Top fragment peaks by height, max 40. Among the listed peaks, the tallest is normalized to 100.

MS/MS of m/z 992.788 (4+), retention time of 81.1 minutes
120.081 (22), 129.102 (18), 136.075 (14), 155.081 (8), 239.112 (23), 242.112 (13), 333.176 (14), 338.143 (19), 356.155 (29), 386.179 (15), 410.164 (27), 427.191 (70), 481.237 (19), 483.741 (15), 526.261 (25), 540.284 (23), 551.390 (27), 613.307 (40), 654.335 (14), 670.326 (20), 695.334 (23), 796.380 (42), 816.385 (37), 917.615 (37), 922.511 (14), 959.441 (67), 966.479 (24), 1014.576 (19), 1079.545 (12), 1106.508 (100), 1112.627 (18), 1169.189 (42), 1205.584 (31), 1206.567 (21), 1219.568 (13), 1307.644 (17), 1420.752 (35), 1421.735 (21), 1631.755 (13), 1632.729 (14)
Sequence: THFAGVGPAQLLDLPLGVKLPVIPGSNAVFYTTNFGEK [90%]
Modified residues: none
Monoisotopic mass: 3967.1248 Da
Bonds covered: 17 of 37
Ion assignments:
1106.508: y9
427.191: int(PGSNA)
959.441: y8
796.380: y7
1169.189: b23(2+)
613.307: b6
816.385: y15(2+)
1420.752: b14
1205.584: y10
356.155: int(PGSN)
526.261: int(PGSNAV)
966.479: b10
540.284: b11(2+)
239.112: b2
695.334: y6
120.081: imm(F)
670.326: b7
1014.576: b20(2+)
1112.627: b22(2+)
129.102: y1-H2O
386.179: b3
483.741: b10(2+)
136.075: imm(Y)
654.335: b13(2+)
333.176: y3
242.112: int(PGS)
1631.755: y15
1079.545: b11
155.081: int(GP)

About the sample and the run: In terms of species, the sample is from Homo sapiens. Sample conditions: material: ejaculated spermatozoa. Proteins were cut into peptides with trypsin. Spectra were acquired by HCD fragmentation.